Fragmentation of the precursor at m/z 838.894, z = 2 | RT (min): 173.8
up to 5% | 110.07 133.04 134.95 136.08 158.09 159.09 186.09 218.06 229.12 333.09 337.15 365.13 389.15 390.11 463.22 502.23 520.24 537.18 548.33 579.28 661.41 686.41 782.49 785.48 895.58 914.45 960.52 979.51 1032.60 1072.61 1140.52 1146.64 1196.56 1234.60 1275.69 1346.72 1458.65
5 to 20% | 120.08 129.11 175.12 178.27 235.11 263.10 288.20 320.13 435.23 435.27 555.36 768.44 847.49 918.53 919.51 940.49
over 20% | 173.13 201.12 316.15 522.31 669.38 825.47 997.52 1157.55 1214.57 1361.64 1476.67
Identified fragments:
y1	175.12
y2	288.20
y3	435.27
y4	522.31
y5	669.38
y6	768.44
y7	825.47
y8	940.49
y9	997.52
y10	1157.55
y10 2+	579.28
y11	1214.57
y12	1361.64
y13	1476.67
b2	201.12
b3	316.15
b4	463.22
b5	520.24
y1-NH3	158.09
y9-H2O	979.51
y10-NH3	1140.52
y11-H2O	1196.56
y13-H2O	1458.65
b5-H2O	502.23
a2	173.13
a4	435.23
internal-GC[Carbamidomethyl]	218.06
internal-LD	229.12
internal-FS	235.11
internal-DF	263.10
internal-DFG	320.13
internal-C[Carbamidomethyl]GD	333.09
internal-FGC[Carbamidomethyl]	365.13
internal-GC[Carbamidomethyl]GD	390.11
immonium F	120.08
immonium C(cam)	133.04
Assignment: SLDFGC[Carbamidomethyl]GDGVFSFIR (prob. 0.99)
Modified residues: carbamidomethylation on C6; Chemical formula: C75H109N19O23S; Matched intensity: 85%; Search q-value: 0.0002; Protein: Methyltransferase protein (RHE_CH01108, Q2KB71); Protein positions: 28-42; Observed mass: 1675.773 Da; Residues whose order the peaks leave open: S1-L2

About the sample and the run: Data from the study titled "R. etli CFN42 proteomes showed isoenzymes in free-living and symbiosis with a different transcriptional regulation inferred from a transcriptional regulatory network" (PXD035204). The biological source of the sample is Rhizobium etli CFN 42. Sample conditions: strain: CFN42; material: bacteroids from root nodules; setting: symbiosis with Phaseolus vulgaris; time: 18 days post-inoculation. Protease used: trypsin. Measured on LTQ (HCD).